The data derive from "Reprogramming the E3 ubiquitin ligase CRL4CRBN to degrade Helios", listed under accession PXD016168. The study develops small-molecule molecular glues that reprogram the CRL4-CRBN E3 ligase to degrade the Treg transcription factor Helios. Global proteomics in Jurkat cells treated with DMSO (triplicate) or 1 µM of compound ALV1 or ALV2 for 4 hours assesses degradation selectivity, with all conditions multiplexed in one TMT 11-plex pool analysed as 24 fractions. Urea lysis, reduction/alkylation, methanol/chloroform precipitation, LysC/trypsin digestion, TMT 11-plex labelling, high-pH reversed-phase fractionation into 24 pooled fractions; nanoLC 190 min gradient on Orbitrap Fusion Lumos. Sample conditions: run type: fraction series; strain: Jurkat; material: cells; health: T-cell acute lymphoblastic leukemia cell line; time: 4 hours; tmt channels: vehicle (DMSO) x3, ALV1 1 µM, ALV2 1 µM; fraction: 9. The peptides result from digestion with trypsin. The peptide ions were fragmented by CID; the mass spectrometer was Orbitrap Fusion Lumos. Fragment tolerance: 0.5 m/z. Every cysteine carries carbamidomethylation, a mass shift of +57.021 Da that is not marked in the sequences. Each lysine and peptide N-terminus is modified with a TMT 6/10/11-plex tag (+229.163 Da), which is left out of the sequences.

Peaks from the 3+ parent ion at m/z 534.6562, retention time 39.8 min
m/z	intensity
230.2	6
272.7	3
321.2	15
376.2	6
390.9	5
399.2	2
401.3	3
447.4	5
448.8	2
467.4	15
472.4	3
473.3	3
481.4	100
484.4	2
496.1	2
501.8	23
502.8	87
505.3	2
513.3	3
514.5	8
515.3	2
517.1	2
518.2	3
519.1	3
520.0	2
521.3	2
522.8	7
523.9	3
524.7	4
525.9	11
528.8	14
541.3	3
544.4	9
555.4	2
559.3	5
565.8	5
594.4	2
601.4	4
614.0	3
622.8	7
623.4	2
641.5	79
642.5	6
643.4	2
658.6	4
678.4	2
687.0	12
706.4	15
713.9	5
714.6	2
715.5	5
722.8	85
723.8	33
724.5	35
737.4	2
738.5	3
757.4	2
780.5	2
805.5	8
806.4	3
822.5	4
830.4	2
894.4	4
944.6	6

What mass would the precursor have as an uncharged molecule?
Taking the proton mass 1.00728 off the m/z and then multiplying by 3 gives 1600.947 Da.

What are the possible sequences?
GNASFVRPPAK [0.99]

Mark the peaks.
272.7	y3^2
321.2	y4^2
376.2	y1
401.3	b2
447.4	y2
448.8	y6^2
481.4	b7^2
528.8	precursor-H2O^3
541.3	b4-H2O
544.4	y3
559.3	b4
601.4	y9^2
614.0	b10^2
623.4	y4-H2O
641.5	y4
642.5	y4 13C
658.6	y10^2
706.4	b5
805.5	b6
806.4	b6 13C
944.6	b7-NH3

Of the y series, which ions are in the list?
y1, y2, y3, y4, y6, y9 and y10.

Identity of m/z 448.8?
The ion y6^2 gives the peak at m/z 448.8; it corresponds to the last 6 residues (VRPPAK), charge 2+.

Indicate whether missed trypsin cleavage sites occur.
No.

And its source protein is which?
Protein mono-ADP-ribosyltransferase PARP12 (PARP12, Q9H0J9), residues 630 to 640.